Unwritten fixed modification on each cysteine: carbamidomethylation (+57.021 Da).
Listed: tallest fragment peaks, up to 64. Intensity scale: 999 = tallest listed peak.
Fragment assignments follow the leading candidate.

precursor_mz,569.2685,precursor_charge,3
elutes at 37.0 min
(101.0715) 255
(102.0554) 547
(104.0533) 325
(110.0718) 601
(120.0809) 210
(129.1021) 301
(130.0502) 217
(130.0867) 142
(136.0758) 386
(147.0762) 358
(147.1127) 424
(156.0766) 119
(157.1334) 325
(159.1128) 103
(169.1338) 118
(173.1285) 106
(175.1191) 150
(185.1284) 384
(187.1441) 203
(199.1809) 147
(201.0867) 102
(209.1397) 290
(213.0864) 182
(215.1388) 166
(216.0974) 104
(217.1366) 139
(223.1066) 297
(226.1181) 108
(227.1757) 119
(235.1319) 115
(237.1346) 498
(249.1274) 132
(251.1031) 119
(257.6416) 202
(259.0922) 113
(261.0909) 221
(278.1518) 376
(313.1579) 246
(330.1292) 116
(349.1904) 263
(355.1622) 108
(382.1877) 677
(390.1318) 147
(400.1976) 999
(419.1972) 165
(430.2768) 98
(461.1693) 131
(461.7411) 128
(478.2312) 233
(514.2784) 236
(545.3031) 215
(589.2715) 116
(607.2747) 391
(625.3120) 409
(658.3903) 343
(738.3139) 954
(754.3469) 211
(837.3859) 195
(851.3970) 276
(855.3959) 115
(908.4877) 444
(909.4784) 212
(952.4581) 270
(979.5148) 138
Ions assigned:
147.11,y1+
278.15,y2+
349.19,y3+
478.23,y4+
607.27,y5+
738.31,y6+
851.40,y7+
952.46,y8+
237.13,b2+
400.20,b3+
249.13,b4++
625.31,b5+
313.16,b5++
754.35,b6+
855.40,b7+
129.10,y1-H2O+
130.09,y1-NH3+
589.27,y5-H2O+
382.19,b3-H2O+
837.39,b7-H2O+
419.20,b7-H2O++
209.14,a2+
187.14,int. TL-CO
201.09,int. EA
215.14,int. TL
226.12,int. PQ
259.09,int. EE
261.09,int. ME
330.13,int. EEA
355.16,int. PQE
390.13,int. MEE
461.17,int. MEEA
101.07,imm(Q)
102.06,imm(E)
104.05,imm(M)
110.07,imm(H)
136.08,imm(Y)
Candidates: {"HVYPQETLMEEAMK": 0.99}
Modified residues: none
Elemental formula: C74H116N18O24S2
Calculated mass: 1704.7851 Da
Matched intensity: 68%
Backbone bonds with an ion: 12 of 13
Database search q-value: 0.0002
Peptide ends: one end was not made by the enzyme

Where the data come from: Digested with trypsin. MS/MS on Q Exactive HF, fragmentation by HCD.